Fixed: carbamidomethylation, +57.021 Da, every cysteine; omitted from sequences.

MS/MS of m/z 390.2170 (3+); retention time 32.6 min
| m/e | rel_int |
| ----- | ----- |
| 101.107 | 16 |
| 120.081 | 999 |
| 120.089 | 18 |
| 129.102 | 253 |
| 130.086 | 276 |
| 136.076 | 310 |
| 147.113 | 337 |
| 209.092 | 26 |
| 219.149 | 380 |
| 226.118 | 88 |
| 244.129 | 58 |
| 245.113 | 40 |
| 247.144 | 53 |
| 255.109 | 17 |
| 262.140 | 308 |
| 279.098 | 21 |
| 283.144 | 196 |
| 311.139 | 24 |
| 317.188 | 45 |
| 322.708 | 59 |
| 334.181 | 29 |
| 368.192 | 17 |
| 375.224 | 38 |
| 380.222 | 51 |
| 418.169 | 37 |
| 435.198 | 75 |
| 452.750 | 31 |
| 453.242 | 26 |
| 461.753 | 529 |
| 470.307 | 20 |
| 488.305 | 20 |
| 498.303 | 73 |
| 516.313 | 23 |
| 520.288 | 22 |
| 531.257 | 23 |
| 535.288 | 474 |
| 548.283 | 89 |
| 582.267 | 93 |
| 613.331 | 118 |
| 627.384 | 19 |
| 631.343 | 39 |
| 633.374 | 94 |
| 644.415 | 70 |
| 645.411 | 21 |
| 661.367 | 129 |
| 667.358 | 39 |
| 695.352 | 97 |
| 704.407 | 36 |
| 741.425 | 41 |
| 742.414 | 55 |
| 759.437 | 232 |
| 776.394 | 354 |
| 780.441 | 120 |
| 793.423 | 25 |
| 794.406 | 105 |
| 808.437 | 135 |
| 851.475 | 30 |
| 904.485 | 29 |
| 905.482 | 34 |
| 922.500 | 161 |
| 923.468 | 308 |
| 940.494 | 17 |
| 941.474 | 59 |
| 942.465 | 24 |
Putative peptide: VFYDRLIDK
How sure: 0.99
Alternatives: none found
Chemical formula: C55H85N13O15
Calculated mass: 1167.6288 Da
Precursor error: +0.3 ppm
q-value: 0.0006
Peaks accounted for:
101.107	imm. K
120.081	imm. F
129.102	y1-H2O
130.086	y1-NH3
136.076	imm. Y
147.113	y1
219.149	a2
244.129	y2-H2O
245.113	y2-NH3
247.144	b2
262.140	y2
279.098	internal YD
283.144	internal FY-CO
311.139	internal FY
322.708	y5++
375.224	y3
380.222	y6++
435.198	internal YDR
452.750	y7-H2O++
453.242	y7-NH3++
461.753	y7++
488.305	y4
498.303	internal DRLI
535.288	y8++
548.283	internal YDRL
582.267	internal FYDR
627.384	y5-NH3
644.415	y5
645.411	y5 isotope
741.425	y6-H2O
742.414	y6-NH3
759.437	y6
904.485	y7-H2O
922.500	y7

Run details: Sample conditions: run type: standard; material: synthetic tryptic peptide pool. MS instrument: Orbitrap Fusion ETD | fragmentation: HCD. Material: synthetic peptides.